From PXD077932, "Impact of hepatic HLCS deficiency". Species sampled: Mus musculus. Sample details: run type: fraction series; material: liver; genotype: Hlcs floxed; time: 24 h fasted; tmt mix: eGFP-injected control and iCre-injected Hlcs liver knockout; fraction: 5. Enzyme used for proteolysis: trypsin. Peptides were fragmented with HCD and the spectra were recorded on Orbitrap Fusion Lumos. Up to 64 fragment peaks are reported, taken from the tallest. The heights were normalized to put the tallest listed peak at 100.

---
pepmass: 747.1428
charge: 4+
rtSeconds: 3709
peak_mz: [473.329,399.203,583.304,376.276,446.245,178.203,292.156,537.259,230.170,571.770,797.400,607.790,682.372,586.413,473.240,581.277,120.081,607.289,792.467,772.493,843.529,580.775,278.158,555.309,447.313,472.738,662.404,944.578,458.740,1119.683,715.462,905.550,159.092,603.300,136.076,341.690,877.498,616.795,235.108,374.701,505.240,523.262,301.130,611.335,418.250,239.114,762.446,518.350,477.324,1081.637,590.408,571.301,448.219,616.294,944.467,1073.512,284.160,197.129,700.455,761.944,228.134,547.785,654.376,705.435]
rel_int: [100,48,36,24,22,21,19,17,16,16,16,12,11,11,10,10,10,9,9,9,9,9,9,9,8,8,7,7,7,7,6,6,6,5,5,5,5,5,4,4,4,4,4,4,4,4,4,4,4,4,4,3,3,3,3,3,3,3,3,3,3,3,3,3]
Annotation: 376.276 y1 +K(tmt), 473.329 y2 +P, 586.413 y3 +I, 772.493 y4 +W, 843.529 y5 +A, 944.578 y6 +T, 1081.637 y7 +H, 446.245 b2 +(tmt)-SE, 583.304 b3 +H, 292.156 b3(2+), 682.372 b4 +V, 341.690 b4(2+), 797.400 b5 +D, 399.203 b5(2+), 944.467 b6 +F, 472.738 b6(2+), 1073.512 b7 +E, 537.259 b7(2+), 580.775 b8(2+) +S, 616.294 b9(2+) +A, 571.770 b8-H2O(2+), 607.289 b9-H2O(2+), 418.250 a2, 555.309 a3, 654.376 a4, 197.129 int PV, 228.134 int VQ, 239.114 int HT, 284.160 int SPV, 301.130 int YH, 120.081 immonium F, 136.076 immonium Y, 159.092 immonium W, 230.170 intact tag, 581.277 b8(2+) isotope, 607.790 b9-H2O(2+) isotope, 616.795 b9(2+) isotope
Rank 1: (tmt)-SEHVDFESAVQSPVYHTAWIPK(tmt) [0.99]
Modifications: a TMT 6/10/11-plex tag on the N-terminus and a TMT 6/10/11-plex tag on K22
Chemical formula: C132[13C]8H207N31[15N]2O39
Calculated monoisotopic mass: 2984.5438 Da
Mass error: -0.6 ppm
Intensity explained: 76%
Protein: 24-hydroxycholesterol 7-alpha-hydroxylase (Cyp39a1, Q9JKJ9)
Organism: Mus musculus
Measured neutral mass: 2984.542 Da
Order taken from the database: S1-E2, V10-Y15